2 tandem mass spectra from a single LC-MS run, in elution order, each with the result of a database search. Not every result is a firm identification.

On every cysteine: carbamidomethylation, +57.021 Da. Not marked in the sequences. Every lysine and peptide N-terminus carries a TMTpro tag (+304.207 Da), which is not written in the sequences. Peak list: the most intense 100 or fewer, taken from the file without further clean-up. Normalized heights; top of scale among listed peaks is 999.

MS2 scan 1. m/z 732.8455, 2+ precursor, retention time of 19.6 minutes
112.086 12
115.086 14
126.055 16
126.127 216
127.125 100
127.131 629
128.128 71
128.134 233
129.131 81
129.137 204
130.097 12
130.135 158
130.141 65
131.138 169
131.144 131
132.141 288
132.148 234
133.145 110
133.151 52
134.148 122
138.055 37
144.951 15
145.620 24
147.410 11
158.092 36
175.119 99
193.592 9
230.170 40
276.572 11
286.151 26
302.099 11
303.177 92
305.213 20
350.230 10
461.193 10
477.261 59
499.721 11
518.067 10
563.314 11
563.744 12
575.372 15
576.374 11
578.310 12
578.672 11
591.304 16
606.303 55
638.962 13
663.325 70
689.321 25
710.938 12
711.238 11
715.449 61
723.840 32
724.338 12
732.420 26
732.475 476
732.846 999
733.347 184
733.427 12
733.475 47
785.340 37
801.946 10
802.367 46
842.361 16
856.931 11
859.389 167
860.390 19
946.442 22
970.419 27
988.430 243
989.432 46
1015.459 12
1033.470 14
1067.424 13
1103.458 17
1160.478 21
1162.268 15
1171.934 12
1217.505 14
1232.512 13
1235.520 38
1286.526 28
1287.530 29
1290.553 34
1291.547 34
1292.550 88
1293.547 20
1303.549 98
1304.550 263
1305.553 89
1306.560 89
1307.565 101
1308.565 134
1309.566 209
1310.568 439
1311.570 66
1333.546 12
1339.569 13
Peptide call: GDEGP[Oxidation]P[Oxidation]GSEGAR (prob. 75%)
Neutral mass: 1463.676 Da
Fragment assignments:
precursor++: 732.846
tag reporter: 127.131
tag reporter: 132.141
y10: 988.430
tag reporter: 132.148
tag reporter: 128.134
tag reporter: 126.127
tag reporter: 129.137
precursor++ M+1: 733.347
tag reporter: 131.138
y9: 859.389
tag reporter: 130.135
tag reporter: 131.144
tag reporter: 134.148
tag reporter: 133.145
tag reporter: 127.125
y1: 175.119
y3: 303.177
tag reporter: 129.131
tag reporter: 128.128
b4: 663.325
tag reporter: 130.141
b2: 477.261
b3: 606.303
tag reporter: 133.151
y10 M+1: 989.432
y8: 802.367
y8-NH3: 785.340
y1-NH3: 158.092
precursor-H2O++: 723.840
y10-H2O: 970.419
y3-NH3: 286.151
y7: 689.321
b7: 946.442
intact tag: 305.213
y9 M+1: 860.390
y11: 1103.458
y9-NH3: 842.361
b8: 1033.470
imm(R-NH3): 112.086
b8-H2O: 1015.459
a3: 578.310
precursor-H2O++ M+1: 724.338
internal DEG: 302.099

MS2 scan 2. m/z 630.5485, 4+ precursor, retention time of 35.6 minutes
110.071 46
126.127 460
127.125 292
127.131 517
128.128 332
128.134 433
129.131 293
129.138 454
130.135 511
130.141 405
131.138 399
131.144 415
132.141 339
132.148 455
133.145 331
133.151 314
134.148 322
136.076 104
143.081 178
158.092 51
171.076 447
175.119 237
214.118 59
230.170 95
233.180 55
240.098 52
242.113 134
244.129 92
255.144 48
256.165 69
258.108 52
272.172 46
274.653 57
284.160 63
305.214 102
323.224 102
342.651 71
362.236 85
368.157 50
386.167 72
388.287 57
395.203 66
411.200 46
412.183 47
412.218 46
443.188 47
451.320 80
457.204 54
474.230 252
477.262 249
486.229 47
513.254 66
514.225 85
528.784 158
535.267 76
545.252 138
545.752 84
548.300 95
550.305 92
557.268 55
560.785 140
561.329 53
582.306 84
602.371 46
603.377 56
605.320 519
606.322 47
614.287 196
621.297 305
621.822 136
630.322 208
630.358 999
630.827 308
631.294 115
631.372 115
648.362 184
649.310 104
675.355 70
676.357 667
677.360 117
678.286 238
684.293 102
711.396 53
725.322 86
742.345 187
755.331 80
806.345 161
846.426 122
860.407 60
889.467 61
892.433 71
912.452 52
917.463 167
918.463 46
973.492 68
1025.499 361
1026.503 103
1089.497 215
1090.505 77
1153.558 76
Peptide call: GDAGAP[Oxidation]GAP[Oxidation]GSQGAP[Oxidation]GLQGM[Oxidation]P[Oxidation]GER (prob. 75%)
Neutral mass: 2518.165 Da
Fragment assignments:
b5: 676.357
b4: 605.320
tag reporter: 127.131
tag reporter: 130.135
tag reporter: 126.127
tag reporter: 132.148
tag reporter: 129.138
tag reporter: 128.134
tag reporter: 131.144
tag reporter: 130.141
tag reporter: 131.138
y10-CH4SO: 1025.499
tag reporter: 132.141
tag reporter: 128.128
tag reporter: 133.145
tag reporter: 134.148
tag reporter: 133.151
tag reporter: 129.131
tag reporter: 127.125
y4: 474.230
b2: 477.262
y6: 678.286
y1: 175.119
y10: 1089.497
y6-CH4SO: 614.287
y7-CH4SO: 742.345
a5: 648.362
b8: 917.463
y7: 806.345
y10++: 545.252
internal GAP[Oxidation]: 242.113
b7: 846.426
b5 M+1: 677.360
y10-CH4SO M+1: 1026.503
intact tag: 305.214
b3: 548.300
b1: 362.236
internal P[Oxidation]GSQGA: 514.225
y10++ M+1: 545.752
y10 M+1: 1090.505
y12-CH4SO: 1153.558
internal P[Oxidation]GSQ: 386.167
y10-CH4SO++: 513.254
internal P[Oxidation]GL: 284.160
a8: 889.467
y5-CH4SO: 557.268
y4-NH3: 457.204
internal P[Oxidation]GS: 258.108
internal P[Oxidation]GS-H2O: 240.098
y9-CH4SO: 912.452
y1-NH3: 158.092
internal P[Oxidation]GAP[Oxidation]G: 412.183
b4 M+1: 606.322
internal P[Oxidation]GSQG: 443.188
internal P[Oxidation]GLQ: 412.218
b8 M+1: 918.463

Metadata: Sample from Homo sapiens. The protease here was trypsin. Acquisition details: instrument Orbitrap Exploris 480, fragmentation HCD.